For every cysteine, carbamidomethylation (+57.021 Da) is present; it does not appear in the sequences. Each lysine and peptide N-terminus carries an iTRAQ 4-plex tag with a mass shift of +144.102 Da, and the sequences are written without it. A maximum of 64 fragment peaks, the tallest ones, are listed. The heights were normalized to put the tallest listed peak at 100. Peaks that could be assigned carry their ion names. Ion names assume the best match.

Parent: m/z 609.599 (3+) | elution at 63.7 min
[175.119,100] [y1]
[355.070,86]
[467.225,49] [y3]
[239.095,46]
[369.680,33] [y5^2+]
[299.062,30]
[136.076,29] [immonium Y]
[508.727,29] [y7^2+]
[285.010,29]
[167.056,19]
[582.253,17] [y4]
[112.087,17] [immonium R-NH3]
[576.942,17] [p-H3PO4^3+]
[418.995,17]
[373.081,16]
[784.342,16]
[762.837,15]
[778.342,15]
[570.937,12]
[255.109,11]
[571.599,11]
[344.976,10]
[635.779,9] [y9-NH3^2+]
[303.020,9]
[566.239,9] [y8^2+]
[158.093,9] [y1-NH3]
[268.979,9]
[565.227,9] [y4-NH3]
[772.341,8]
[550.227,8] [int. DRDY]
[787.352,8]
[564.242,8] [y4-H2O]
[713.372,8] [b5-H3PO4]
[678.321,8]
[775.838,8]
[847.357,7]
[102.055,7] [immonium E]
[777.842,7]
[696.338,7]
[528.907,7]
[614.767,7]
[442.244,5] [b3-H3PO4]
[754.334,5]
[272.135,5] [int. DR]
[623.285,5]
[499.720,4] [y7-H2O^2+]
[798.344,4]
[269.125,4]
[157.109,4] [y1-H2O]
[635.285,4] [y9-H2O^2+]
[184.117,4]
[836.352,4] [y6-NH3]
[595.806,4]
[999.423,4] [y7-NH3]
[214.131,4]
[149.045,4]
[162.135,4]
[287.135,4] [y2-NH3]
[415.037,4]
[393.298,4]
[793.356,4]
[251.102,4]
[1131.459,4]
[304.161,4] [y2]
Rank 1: S[+79.9663]IDRDYDRDYER [99%]
Theoretical neutral mass: 1825.7754 Da | Share of listed intensity explained: 46% | Backbone bonds with an ion: 7 of 11 | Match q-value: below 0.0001 | Organism: Mus musculus

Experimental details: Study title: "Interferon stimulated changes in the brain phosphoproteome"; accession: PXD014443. Taxon: Mus musculus. Proteins were proteolysed with trypsin. Acquisition was done on Q Exactive.